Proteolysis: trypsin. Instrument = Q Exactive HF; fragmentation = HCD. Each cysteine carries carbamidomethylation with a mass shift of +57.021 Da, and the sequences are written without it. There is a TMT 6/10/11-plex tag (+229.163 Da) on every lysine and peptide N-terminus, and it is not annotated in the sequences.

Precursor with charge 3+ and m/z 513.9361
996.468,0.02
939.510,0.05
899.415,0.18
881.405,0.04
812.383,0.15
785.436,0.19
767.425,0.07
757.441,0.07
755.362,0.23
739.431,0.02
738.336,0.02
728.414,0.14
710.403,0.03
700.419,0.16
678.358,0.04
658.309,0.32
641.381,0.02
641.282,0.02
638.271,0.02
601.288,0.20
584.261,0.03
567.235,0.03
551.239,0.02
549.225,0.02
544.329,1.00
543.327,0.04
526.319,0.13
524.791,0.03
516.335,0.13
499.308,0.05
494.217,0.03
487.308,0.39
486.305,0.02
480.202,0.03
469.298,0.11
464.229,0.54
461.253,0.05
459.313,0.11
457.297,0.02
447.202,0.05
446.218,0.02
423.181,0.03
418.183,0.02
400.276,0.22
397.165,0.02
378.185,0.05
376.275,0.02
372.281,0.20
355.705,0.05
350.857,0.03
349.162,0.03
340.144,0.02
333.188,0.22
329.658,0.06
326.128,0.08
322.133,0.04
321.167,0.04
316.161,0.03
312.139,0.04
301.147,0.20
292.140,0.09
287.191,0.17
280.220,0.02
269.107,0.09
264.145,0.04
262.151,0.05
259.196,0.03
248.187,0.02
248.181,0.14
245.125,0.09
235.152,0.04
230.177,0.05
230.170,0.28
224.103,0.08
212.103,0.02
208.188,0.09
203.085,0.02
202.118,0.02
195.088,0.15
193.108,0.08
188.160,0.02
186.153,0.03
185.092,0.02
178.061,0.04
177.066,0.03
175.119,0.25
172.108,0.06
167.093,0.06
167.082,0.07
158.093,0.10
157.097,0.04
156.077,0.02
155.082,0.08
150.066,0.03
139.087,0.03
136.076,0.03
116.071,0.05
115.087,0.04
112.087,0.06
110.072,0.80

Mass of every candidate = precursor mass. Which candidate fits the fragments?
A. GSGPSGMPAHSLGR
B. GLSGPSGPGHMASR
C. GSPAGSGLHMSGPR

B (GLSGPSGPGHMASR). The b and y ions that match come to 2 for A, 21 for B and 2 for C.

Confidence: 0.99
Fragment assignments: 175.119 = y1, 262.151 = y2, 333.188 = y3, 464.229 = y4, 601.288 = y5, 301.147 = y5^2+, 658.309 = y6, 329.658 = y6^2+, 755.362 = y7, 378.185 = y7^2+, 812.383 = y8, 899.415 = y9, 996.468 = y10, 287.191 = b1, 400.276 = b2, 487.308 = b3, 544.329 = b4, 641.381 = b5, 728.414 = b6, 785.436 = b7, 939.510 = b9, 158.093 = y1-17, 245.125 = y2-17, 316.161 = y3-17, 446.218 = y4-18, 447.202 = y4-17, 224.103 = y4-17^2+, 584.261 = y5-17, 292.140 = y5-18^2+, 641.282 = y6-17, 738.336 = y7-17, 881.405 = y9-18, 469.298 = b3-18, 526.319 = b4-18, 710.403 = b6-18, 767.425 = b7-18, 259.196 = a1, 372.281 = a2, 459.313 = a3, 516.335 = a4, 700.419 = a6, 757.441 = a7, 155.082 = GP internal, 157.097 = PS-28 internal, 167.082 = PS-18 internal, 167.093 = GH-28 internal, 185.092 = PS internal, 195.088 = GH internal, 203.085 = MA internal, 212.103 = GPG internal, 269.107 = HM internal, 326.128 = GHM internal, 340.144 = HMA internal, 349.162 = GPGH internal, 397.165 = GHMA internal, 423.181 = PGHM internal, 494.217 = PGHMA internal, 110.072 = imm H, 112.087 = imm R-17, 230.170 = intact tag